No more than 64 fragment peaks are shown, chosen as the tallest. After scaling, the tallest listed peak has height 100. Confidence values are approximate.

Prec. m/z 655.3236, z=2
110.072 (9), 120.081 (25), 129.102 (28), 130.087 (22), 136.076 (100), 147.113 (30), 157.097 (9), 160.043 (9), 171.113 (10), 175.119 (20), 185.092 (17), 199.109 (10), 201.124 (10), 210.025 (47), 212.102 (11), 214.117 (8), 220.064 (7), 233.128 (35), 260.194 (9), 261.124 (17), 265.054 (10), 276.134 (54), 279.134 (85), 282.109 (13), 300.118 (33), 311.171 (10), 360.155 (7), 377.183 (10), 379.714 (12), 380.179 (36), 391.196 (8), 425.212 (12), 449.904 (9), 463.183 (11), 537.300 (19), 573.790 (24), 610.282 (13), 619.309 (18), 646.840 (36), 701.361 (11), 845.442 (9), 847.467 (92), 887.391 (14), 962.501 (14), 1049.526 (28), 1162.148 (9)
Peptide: YPSDPNVNYIK (confidence 0.99)
Precursor error: -1.8 ppm
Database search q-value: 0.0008
Marked peaks: 129.102 is y1-H2O, 130.087 is y1-NH3, 136.076 is imm(Y), 147.113 is y1, 157.097 is internal PS-CO, 185.092 is internal PS, 212.102 is internal PN, 214.117 is internal NV, 233.128 is a2, 260.194 is y2, 261.124 is b2, 282.109 is internal PSD-H2O, 300.118 is internal PSD, 311.171 is internal PNV, 377.183 is internal VNY, 391.196 is internal NYI, 425.212 is internal PNVN, 463.183 is b4, 537.300 is y4, 573.790 is y10++, 610.282 is internal PSDPNV, 701.361 is internal PNVNYI, 847.467 is y7, 887.391 is b8, 962.501 is y8, 1049.526 is y9

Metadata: enzyme=trypsin.